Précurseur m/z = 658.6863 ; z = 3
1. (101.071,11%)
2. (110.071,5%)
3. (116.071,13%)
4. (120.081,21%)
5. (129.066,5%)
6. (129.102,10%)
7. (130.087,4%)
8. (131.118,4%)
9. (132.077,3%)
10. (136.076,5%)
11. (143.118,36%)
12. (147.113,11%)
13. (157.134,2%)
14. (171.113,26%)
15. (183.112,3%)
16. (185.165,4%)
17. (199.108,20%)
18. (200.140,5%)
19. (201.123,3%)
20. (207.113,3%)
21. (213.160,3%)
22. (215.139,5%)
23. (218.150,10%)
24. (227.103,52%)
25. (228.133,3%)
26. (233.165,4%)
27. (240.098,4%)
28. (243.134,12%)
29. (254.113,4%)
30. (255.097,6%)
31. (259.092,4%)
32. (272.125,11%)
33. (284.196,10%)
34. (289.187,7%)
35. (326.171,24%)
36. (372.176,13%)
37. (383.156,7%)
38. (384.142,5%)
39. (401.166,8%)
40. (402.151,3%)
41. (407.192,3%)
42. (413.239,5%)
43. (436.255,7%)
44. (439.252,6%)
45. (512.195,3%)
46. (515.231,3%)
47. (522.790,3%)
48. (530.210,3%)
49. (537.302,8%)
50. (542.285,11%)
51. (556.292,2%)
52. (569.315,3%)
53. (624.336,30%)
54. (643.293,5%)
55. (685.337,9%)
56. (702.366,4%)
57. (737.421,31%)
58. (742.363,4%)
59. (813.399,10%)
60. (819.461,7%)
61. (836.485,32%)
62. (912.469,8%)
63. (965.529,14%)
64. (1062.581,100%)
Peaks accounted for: 1062.581 -> y10, 227.103 -> internal PE, 143.118 -> a2, 836.485 -> y8, 737.421 -> y7, 624.336 -> y6, 171.113 -> b2, 326.171 -> internal VPE, 120.081 -> imm(F), 199.108 -> internal PE-CO, 965.529 -> y9, 372.176 -> internal LEE, 243.134 -> internal LE, 101.071 -> imm(Q), 542.285 -> b5, 272.125 -> internal E(+14.02)Q, 147.113 -> y1, 218.150 -> y2, 284.196 -> b3, 813.399 -> b7, 129.102 -> y1-H2O, 685.337 -> b6, 401.166 -> internal EE(+14.02)Q, 537.302 -> y5, 912.469 -> b8, 383.156 -> internal EE(+14.02)Q-H2O, 289.187 -> y3, 436.255 -> y4, 819.461 -> y8-NH3, 439.252 -> internal PEVL, 215.139 -> internal LE-CO, 384.142 -> internal EEE(+14.02)-H2O, 413.239 -> b4, 200.140 -> y2-H2O, 259.092 -> internal EE, 130.087 -> y1-NH3, 254.113 -> internal E(+14.02)Q-H2O, 185.165 -> internal VL-CO, 201.123 -> y2-NH3, 515.231 -> internal LEEE(+14.02), 402.151 -> internal EEE(+14.02), 522.790 -> y10-H2O++, 530.210 -> internal EEE(+14.02)Q, 407.192 -> internal STFA, 228.133 -> internal QV, 213.160 -> internal VL
Candidate: AVLEEE(+14.02)QVPEVLSTFAAK
Chance of being right: 60%
Other contenders: AVLEE(+14.02)EQVPEVLSTFAAK (confidence 30%)
Species: Bacillus subtilis; Observed mass: 1973.037 Da

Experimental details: Material from Bacillus subtilis subsp. subtilis str. 168 was analysed. Enzymatic digestion was performed using trypsin. Tandem mass spectra were obtained on Q Exactive.